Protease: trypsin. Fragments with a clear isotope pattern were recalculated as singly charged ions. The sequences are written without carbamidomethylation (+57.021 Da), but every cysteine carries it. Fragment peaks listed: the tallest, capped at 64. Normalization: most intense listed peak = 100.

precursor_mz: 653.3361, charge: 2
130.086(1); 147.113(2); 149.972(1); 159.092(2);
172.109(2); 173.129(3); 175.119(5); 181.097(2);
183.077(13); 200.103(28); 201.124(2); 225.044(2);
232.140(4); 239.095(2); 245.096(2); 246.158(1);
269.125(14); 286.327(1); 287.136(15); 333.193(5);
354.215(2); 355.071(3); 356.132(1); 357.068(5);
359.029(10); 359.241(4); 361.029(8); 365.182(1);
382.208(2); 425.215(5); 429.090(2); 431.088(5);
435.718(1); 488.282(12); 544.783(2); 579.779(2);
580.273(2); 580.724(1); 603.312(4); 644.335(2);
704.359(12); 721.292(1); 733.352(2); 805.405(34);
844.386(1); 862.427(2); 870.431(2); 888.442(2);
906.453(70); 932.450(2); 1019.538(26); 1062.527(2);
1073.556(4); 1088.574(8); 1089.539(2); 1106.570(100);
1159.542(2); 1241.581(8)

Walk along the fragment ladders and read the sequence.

The precursor ion (m/z 653.3361, charge 2+) has a neutral mass of 1304.658 Da.

The y series goes from the C-terminus, and its starting value is water plus a proton (19.018):
y1 175.119: +156.101 = R
y2 246.158: +71.039 = A
y3 359.241: +113.083 = L/I
y4 488.282: +129.041 = E
y5 603.312: +115.030 = D
y6 704.359: +101.047 = T
y7 805.405: +101.046 = T
y8 906.453: +101.048 = T
y9 1019.538: +113.085 = L/I
y10 1106.570: +87.032 = S
Last y ion to MH+: 199.09 = possibly A + Q (order not shown)

Take a proton (1.007) as the start and read the b series from the N-terminus:
b2 200.103: +199.096 = possibly A + Q (order not shown)
b3 287.136: +87.033 = S

These singly charged ions give only part of the sequence: [199.096]SLTTTDELAR. L = Leu or Ile.

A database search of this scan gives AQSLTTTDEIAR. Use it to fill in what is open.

AQ weighs 199.096, for the gap of 199.096.
Total: 1304.657 Da calculated, 1304.658 Da from the precursor.

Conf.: almost certain, 99%
Identified fragments: 172.109 [a(2)] | 173.129 [int(SL-CO)] | 175.119 [y(1)] | 183.077 [b(2)-NH3] | 200.103 [b(2)] | 201.124 [int(SL)] | 246.158 [y(2)] | 269.125 [b(3)-H2O] | 287.136 [b(3)] | 359.241 [y(3)] | 382.208 [b(4)-H2O] | 488.282 [y(4)] | 544.783 [y(10)-H2O^2+] | 603.312 [y(5)] | 644.335 [prec-H2O^2+] | 704.359 [y(6)] | 805.405 [y(7)] | 888.442 [y(8)-H2O] | 906.453 [y(8)] | 1019.538 [y(9)] | 1089.539 [y(10)-NH3] | 1106.570 [y(10)]